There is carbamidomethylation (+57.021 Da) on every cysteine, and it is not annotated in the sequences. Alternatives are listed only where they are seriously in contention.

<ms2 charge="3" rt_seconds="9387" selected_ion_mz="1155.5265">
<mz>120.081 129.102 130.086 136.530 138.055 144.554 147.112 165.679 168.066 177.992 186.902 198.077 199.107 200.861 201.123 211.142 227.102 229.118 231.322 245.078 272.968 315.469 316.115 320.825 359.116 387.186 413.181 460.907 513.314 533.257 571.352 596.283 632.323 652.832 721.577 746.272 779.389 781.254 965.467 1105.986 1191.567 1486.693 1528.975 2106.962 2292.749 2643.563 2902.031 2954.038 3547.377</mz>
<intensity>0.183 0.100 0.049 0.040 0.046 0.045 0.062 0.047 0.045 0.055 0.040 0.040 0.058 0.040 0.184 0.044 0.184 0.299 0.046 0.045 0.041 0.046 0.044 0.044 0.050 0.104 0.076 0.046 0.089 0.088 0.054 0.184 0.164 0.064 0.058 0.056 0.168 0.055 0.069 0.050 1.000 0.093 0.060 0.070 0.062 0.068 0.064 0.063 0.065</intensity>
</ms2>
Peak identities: y9 (1191.567); b2 (229.118); a2 (201.123); y9^2 (596.283); internal-PE (227.102); imm F (120.081); y6 (779.389); y5 (632.323); y3-H2O (387.186); y1-H2O (129.102); b12 (1486.693); y4 (533.257); internal-PEW (413.181); y7 (965.467); y10^2 (652.832); y1 (147.112); internal-PE-CO (199.107); internal-NED (359.116); y1-NH3 (130.086); internal-ED (245.078); internal-EGE (316.115); internal-LP (211.142)
Interpretation: DLIDNSFNRYTFNEDEGELPEWFVQEEK picked at isotope +1
Assignment confidence: 90%
Theoretical neutral mass: 3462.5528 Da; Intensity explained: 70%; Bonds covered: 9 of 27; Source protein: pre-rRNA 2'-O-ribose RNA methyltransferase FTSJ3 (FTSJ3, Q8IY81); Residues: 683-710; Protein's organism: Homo sapiens; Neutral mass: 3463.558 Da (M+1 peak); Stretches of unproven order: D1-L2, I3-F12, N13-E18, P20-E21, Q25-E27

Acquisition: Taxon: Homo sapiens. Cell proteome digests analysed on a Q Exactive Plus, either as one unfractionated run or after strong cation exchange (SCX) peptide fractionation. Conditions of this sample: method: strong cation exchange fractionation; extract: strong cation exchange peptide fraction; fraction: SCX fraction 5. Digestion protease: trypsin. MS2 fragmentation method: HCD.